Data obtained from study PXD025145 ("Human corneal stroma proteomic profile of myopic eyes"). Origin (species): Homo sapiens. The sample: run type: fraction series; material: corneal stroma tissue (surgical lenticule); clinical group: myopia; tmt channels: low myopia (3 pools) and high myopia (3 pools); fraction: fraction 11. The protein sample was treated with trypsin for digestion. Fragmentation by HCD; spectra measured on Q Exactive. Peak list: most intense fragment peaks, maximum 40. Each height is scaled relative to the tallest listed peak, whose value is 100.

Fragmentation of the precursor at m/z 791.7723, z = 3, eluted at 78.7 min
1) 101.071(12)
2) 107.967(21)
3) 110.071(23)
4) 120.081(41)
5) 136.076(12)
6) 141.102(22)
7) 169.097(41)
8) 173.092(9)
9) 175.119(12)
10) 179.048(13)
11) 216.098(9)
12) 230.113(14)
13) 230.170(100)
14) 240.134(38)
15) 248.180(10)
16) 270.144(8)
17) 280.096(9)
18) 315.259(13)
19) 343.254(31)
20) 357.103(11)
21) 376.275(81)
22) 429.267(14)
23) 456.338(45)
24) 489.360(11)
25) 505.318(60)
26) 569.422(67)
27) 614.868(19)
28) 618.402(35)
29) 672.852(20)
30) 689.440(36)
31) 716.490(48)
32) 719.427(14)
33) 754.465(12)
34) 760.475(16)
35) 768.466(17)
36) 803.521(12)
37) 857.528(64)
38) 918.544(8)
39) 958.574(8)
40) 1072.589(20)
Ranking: {"[+229.1629]-LLLFSDGN[-17.0265]SQGATPAAIEK[+229.1629]": "70%"}
Measured neutral mass: 2372.295 Da
What each peak is: y1 +K[+229.1629] = 376.275 | y2 +E = 505.318 | y3 +I = 618.402 | y4 +A = 689.440 | y5 +A = 760.475 | y6 +P = 857.528 | y6 2+ = 429.267 | y7 +T = 958.574 | b1 +[+229.1629]-L = 343.254 | b2 +L = 456.338 | b3 +L = 569.422 | b4 +F = 716.490 | b5 +S = 803.521 | b6 +D = 918.544 | b8 +GN[-17.0265] = 1072.589 | a1 = 315.259 | internal PA-CO = 141.102 | internal PA = 169.097 | internal AT = 173.092 | internal SQ = 216.098 | internal GAT = 230.113 | internal PAA = 240.134 | internal ATP = 270.144 | internal SDGN[-17.0265] = 357.103 | imm(Q) = 101.071 | imm(F) = 120.081 | whole tag = 230.170